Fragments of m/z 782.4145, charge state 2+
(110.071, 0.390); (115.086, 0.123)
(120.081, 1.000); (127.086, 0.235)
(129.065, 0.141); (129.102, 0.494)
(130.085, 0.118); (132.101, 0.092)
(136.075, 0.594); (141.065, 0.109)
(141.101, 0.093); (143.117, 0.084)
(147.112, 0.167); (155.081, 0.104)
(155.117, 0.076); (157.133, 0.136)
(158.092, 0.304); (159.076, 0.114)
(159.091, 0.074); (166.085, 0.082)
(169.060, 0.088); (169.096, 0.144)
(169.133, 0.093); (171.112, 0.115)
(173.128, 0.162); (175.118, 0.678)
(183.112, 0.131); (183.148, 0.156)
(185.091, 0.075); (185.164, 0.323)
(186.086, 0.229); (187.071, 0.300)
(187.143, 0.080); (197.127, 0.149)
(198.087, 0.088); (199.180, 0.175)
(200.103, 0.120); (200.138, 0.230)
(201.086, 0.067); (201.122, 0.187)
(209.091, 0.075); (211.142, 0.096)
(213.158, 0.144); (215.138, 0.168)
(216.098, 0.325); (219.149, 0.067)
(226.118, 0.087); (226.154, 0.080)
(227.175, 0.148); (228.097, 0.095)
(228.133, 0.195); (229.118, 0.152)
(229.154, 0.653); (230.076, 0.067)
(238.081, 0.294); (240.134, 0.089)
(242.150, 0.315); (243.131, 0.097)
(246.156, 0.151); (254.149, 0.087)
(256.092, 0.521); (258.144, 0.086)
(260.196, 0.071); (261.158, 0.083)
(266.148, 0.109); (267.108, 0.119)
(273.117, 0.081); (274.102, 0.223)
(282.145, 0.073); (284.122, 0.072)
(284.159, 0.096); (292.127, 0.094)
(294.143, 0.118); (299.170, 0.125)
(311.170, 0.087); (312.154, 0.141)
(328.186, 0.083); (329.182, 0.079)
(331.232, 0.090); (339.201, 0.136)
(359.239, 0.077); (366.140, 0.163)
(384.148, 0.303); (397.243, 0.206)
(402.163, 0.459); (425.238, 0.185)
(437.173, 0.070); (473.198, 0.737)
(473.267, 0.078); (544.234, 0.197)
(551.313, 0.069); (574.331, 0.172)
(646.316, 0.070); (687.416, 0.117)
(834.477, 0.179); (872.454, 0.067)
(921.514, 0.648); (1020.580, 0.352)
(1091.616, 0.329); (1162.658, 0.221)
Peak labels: [(175.118, "y1"), (246.156, "y2"), (359.239, "y3"), (574.331, "y5"), (687.416, "y6"), (834.477, "y7"), (921.514, "y8"), (1020.580, "y9"), (1091.616, "y10"), (1162.658, "y11"), (187.071, "b2"), (274.102, "b3"), (402.163, "b4"), (473.198, "b5"), (544.234, "b6"), (158.092, "y1-NH3"), (169.060, "b2-H2O"), (256.092, "b3-H2O"), (384.148, "b4-H2O"), (159.076, "a2"), (240.134, "AVS-H2O internal"), (242.150, "AAV internal"), (258.144, "AVS internal"), (299.170, "NLA internal"), (311.170, "LTN-H2O internal"), (329.182, "LTN internal"), (120.081, "F immonium")]
Peptide candidates:
* [Acetyl]-GSSQAAVSFLTNLAR [90%]
Mods: acetylation on the N-terminus; Elemental formula: C67H110N20O23; Theoretical neutral mass: 1562.8053 Da; Mass error: +5.9 ppm; Intensity explained: 43%; Bonds covered: 12 of 14; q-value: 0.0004

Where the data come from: The protease used was trypsin. Note that fragmentation was by HCD.